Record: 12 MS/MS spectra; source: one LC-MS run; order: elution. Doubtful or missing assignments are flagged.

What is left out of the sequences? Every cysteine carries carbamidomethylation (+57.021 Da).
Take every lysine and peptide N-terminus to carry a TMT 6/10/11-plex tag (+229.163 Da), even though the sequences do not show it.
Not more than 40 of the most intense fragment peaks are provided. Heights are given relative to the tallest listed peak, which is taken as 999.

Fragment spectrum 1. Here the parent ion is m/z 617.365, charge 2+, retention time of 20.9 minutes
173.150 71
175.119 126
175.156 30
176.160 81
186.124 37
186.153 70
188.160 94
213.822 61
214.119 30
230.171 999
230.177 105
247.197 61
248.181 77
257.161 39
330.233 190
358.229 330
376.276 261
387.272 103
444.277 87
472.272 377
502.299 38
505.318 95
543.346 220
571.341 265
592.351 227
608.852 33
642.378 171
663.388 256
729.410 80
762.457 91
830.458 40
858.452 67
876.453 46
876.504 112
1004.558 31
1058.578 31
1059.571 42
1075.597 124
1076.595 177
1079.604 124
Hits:
1. QNVASEK (prob. 99%)
Bond coverage: 6 of 6
From protein: Brefeldin A-inhibited guanine nucleotide-exchange protein 1 (Arfgef1, G3X9K3)
Matched peaks:
internal NV-28 186.124
internal NV 214.119
whole tag 230.171
a1 330.233
b1 358.229
y1 376.276
a2 444.277
b2 472.272
y2 505.318
a3 543.346
b3 571.341
y3 592.351
prec-17^2 608.852
b4 642.378
y4 663.388
b5 729.410
y5 762.457
a6 830.458
b6 858.452
y6 876.504

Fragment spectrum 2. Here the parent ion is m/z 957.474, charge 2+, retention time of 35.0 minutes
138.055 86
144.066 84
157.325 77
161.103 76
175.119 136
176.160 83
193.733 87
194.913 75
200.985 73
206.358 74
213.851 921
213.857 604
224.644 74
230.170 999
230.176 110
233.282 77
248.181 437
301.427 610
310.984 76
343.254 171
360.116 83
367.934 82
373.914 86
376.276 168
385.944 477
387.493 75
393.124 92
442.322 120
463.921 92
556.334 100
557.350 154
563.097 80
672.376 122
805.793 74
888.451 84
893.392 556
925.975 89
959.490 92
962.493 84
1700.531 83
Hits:
1. LVDDTDAM[+15.9949]SNACK (prob. 90%)
Bond coverage: 7 of 12
From protein: Leptin receptor overlapping transcript-like 1 (Leprotl1, Q9CQ74)
Matched peaks:
whole tag 230.170
b1 343.254
y1 376.276
b2 442.322
b3 557.350
b4 672.376
b6 888.451
b7 959.490
y7-64 962.493

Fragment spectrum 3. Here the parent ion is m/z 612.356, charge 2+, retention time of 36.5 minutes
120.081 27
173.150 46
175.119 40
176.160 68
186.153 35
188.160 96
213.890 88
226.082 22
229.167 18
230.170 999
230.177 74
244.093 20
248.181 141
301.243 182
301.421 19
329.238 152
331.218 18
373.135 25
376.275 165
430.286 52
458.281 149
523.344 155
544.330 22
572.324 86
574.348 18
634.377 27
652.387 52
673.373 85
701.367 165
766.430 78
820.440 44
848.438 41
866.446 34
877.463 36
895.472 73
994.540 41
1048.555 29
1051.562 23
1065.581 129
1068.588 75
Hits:
1. VEDGAFK (prob. 80%)
Matched peaks:
imm(F) 120.081
whole tag 230.170
internal DGA 244.093
a1 301.243
b1 329.238
internal EDGA 373.135
y1 376.275
a2 430.286
b2 458.281
y2 523.344
y4-17 634.377
a5 673.373
b5 701.367
y5 766.430
a6 820.440
b6 848.438
y6-18 877.463
y6 895.472

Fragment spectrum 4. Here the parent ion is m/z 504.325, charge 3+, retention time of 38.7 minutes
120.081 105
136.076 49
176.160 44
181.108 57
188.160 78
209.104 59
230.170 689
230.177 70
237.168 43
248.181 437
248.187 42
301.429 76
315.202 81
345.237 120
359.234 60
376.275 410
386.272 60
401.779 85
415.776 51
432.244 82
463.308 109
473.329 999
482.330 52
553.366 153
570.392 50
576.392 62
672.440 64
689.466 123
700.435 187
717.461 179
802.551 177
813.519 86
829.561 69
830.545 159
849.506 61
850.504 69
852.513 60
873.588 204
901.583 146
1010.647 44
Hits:
1. RLAFIAHPK (prob. 99%)
Bond coverage: 7 of 8
Matched peaks:
imm(F) 120.081
internal AH-28 181.108
internal AH 209.104
whole tag 230.170
y2^2 237.168
b4^2 359.234
y1 376.275
b1 386.272
b5^2 415.776
y2 473.329
b2-17 482.330
b3-17 553.366
b3 570.392
a4 689.466
b4-17 700.435
b4 717.461
a5 802.551
b5-17 813.519
b5 830.545
a6 873.588
b6 901.583

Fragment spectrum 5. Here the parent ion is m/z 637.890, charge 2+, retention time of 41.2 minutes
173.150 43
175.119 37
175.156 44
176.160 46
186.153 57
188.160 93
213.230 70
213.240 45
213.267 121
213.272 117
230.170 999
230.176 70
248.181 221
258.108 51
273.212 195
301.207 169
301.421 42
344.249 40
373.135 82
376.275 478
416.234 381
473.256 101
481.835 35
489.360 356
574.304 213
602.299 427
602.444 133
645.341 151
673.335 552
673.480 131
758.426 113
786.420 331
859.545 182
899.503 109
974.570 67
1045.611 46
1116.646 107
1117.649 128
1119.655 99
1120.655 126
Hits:
1. ADGEAILK (prob. 99%)
Bond coverage: 7 of 7
From protein: Spermine synthase (Sms, P97355)
Matched peaks:
whole tag 230.170
internal GEA 258.108
a1 273.212
b1 301.207
internal DGEA 373.135
y1 376.275
b2 416.234
b3 473.256
y2 489.360
a4 574.304
b4 602.299
y3 602.444
a5 645.341
b5 673.335
y4 673.480
a6 758.426
b6 786.420
y6 859.545
b7 899.503
y7 974.570

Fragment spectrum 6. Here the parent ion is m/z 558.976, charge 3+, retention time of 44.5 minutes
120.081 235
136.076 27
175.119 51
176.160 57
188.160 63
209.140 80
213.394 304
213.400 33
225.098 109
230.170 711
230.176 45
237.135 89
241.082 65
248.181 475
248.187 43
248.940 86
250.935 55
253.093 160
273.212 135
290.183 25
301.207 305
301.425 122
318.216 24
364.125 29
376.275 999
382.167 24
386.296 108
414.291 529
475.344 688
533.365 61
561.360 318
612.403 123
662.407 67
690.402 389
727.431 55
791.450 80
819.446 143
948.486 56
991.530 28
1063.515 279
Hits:
1. ALFEEEDHVK (prob. 99%)
Bond coverage: 9 of 9
From protein: Coiled-coil domain-containing protein 3 (Ccdc3, Q9D6Y1)
Matched peaks:
imm(F) 120.081
internal HV-28 209.140
internal DH-28 225.098
whole tag 230.170
internal HV 237.135
internal DH 253.093
a1 273.212
b1 301.207
y1 376.275
a2 386.296
b2 414.291
y2 475.344
a3 533.365
b3 561.360
y3 612.403
a4 662.407
b4 690.402
y4 727.431
a5 791.450
b5 819.446
b6 948.486
b7 1063.515

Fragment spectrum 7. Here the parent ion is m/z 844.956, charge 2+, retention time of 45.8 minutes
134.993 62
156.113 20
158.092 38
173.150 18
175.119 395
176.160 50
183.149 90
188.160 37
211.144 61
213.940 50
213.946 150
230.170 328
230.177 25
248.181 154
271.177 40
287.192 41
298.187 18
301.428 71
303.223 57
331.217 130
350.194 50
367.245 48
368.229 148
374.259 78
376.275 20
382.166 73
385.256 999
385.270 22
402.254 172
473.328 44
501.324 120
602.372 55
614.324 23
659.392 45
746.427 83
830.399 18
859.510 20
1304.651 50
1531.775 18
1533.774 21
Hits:
1. TAVTGSLSENDPLR (prob. 99%)
Bond coverage: 10 of 13
From protein: Neuroguidin (Ngdn, Q9DB96)
Matched peaks:
y1-17 158.092
y1 175.119
internal PL-28 183.149
internal PL 211.144
whole tag 230.170
y2-17 271.177
a1 303.223
b1 331.217
y3-18 367.245
y3-17 368.229
a2 374.259
y3 385.256
b2 402.254
a3 473.328
b3 501.324
b4 602.372
y5 614.324
b5 659.392
b6 746.427
y7 830.399
b7 859.510
b11 1304.651

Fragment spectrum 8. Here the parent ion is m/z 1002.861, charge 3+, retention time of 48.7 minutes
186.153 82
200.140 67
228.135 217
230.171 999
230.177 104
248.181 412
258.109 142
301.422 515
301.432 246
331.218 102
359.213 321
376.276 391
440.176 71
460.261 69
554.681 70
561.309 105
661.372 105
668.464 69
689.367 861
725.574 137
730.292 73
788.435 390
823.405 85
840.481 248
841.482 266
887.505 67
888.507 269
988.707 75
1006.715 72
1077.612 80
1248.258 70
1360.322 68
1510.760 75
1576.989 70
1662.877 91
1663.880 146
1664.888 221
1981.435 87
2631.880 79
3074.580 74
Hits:
1. ETTQVVQEAEPESGAQPRPGYFK (prob. 90%)
Bond coverage: 9 of 22
From protein: Protein PRRC2C (Prrc2c, Q3TLH4)
Matched peaks:
whole tag 230.171
a1 331.218
b1 359.213
y1 376.276
b2 460.261
b3 561.309
a4 661.372
b4 689.367
b5 788.435
y5 840.481
y5 M+1 841.482
b6 887.505
y13 1662.877
y13 M+1 1663.880
y13 M+2 1664.888

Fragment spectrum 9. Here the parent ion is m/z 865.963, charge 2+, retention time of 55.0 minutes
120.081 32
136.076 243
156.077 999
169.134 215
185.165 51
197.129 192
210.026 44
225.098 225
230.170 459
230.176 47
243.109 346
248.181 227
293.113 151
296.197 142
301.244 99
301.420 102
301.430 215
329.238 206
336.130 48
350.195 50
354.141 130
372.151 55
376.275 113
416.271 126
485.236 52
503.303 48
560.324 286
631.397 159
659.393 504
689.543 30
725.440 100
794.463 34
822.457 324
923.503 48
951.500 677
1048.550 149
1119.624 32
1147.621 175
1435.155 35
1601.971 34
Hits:
1. VSSGVYEPVVIESH (prob. 99%)
Bond coverage: 13 of 13
From protein: Early estrogen-induced gene 1 protein (Eeig1, Q78T81)
Matched peaks:
imm(Y) 136.076
y1 156.077
internal PV-28 169.134
internal PV 197.129
y2-18 225.098
whole tag 230.170
y2 243.109
internal YE 293.113
internal PVV 296.197
a1 301.244
b1 329.238
y3-18 354.141
y3 372.151
b2 416.271
y4 485.236
b3 503.303
b4 560.324
a5 631.397
b5 659.393
a6 794.463
b6 822.457
a7 923.503
b7 951.500
b8 1048.550
a9 1119.624
b9 1147.621

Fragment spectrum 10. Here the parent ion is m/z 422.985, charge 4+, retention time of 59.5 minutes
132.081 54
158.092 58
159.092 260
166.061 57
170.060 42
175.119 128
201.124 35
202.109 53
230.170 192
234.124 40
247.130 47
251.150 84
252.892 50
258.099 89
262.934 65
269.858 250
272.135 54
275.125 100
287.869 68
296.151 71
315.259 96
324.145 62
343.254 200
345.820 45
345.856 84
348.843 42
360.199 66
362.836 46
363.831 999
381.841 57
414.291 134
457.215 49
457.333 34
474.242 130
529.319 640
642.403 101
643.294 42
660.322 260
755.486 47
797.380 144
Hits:
1. LADIIHHWNANR (prob. 99%)
Bond coverage: 10 of 11
From protein: Afadin (Afdn, Q9QZQ1)
Matched peaks:
y1-17 158.092
imm(W) 159.092
y1 175.119
whole tag 230.170
internal HH-28 247.130
internal IH 251.150
y2-17 272.135
internal HH 275.125
internal HW-28 296.151
a1 315.259
internal HW 324.145
b1 343.254
y3 360.199
b2 414.291
y4-17 457.215
y4 474.242
b3 529.319
b4 642.403
y5-17 643.294
y5 660.322
b5 755.486
y6 797.380

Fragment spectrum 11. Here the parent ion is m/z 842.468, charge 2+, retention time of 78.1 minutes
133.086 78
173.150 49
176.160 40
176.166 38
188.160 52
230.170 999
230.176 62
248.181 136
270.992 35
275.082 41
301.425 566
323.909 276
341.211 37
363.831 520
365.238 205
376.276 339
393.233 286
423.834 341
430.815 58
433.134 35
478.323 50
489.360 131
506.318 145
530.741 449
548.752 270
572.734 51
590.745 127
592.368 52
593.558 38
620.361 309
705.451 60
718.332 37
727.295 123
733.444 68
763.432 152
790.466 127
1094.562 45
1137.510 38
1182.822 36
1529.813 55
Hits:
1. YLNLGMCNLK (prob. 80%)
2. YLNLGMCNIK (prob. 15%)
Mass alone cannot separate the I and L versions.
Matched peaks (top candidate):
whole tag 230.170
a1 365.238
y1 376.276
b1 393.233
a2 478.323
y2 489.360
b2 506.318
a3 592.368
b3 620.361
a4 705.451
b4 733.444
y4 763.432
b5 790.466

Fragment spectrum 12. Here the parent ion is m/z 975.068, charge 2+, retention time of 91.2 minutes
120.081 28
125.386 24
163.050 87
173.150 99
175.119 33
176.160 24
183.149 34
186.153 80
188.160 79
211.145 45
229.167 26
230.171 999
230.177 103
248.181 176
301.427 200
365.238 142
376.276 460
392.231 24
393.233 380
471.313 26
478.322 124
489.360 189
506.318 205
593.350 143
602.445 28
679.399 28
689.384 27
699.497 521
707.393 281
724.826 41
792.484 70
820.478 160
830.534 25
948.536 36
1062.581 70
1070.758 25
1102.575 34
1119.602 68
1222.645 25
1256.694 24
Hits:
1. YLSNLQNGMPLLK (prob. 99%)
Bond coverage: 12 of 12
From protein: Lipopolysaccharide-responsive and beige-like anchor protein (Lrba, Q9ESE1)
Matched peaks:
internal PL-28 183.149
internal PL 211.145
whole tag 230.171
a1 365.238
y1 376.276
b1 393.233
a2 478.322
y2 489.360
b2 506.318
b3 593.350
y3 602.445
a4 679.399
b4-18 689.384
y4 699.497
b4 707.393
a5 792.484
b5 820.478
y5 830.534
b6 948.536
b7 1062.581
b8-17 1102.575
b8 1119.602

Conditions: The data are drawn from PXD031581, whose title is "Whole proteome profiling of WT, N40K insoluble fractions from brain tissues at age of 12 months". The material is from Mus musculus. Hippocampus extracted with RIPA; insoluble pellet in 8 M urea/2% SDS, in-gel digestion, TMT labeling, basic pH RP-HPLC into 80 fractions, 2.5 h C18 nanoLC gradient, Q Exactive HF data-dependent MS/MS. Conditions of this sample: run type: fraction series; material: hippocampus; time: 12 months of age; extract: RIPA-insoluble fraction (8 M urea, 2% SDS); tmt mix: wild type and N40K transgenic; fraction: 35. The sample was digested using trypsin. Acquisition details: instrument Q Exactive HF, fragmentation HCD.